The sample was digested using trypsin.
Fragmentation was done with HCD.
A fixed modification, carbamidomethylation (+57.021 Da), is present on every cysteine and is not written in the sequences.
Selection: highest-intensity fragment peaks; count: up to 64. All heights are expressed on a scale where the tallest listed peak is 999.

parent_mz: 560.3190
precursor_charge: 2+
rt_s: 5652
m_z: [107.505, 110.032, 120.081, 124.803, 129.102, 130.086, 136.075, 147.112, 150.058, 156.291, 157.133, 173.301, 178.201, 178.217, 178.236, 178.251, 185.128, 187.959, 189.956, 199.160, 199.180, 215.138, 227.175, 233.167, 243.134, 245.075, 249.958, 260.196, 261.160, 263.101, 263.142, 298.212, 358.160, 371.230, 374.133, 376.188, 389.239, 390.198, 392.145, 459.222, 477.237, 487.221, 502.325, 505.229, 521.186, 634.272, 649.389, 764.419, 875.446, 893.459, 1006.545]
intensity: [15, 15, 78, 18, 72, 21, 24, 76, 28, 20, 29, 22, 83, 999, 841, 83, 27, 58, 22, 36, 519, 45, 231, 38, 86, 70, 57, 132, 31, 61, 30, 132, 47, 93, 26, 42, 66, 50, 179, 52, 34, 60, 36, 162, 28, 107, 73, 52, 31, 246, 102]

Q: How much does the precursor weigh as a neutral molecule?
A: Applying (m/z − 1.00728) × 2 yields 1118.623 Da.

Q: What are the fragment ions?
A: immonium F 120.081; y_1-H2O 129.102; y_1-NH3 130.086; y_1 147.112; a_2 199.180; b_2 227.175; y_2 260.196; int(IED) 358.160; y_3-H2O 371.230; int(EDF-H2O) 374.133; int(DFI) 376.188; y_3 389.239; int(EDF) 392.145; y_4 502.325; int(IEDF) 505.229; y_5 649.389; y_6 764.419; y_7-H2O 875.446; y_7 893.459; y_8 1006.545

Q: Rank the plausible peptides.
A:
1. IIEDFIEIK | 0.99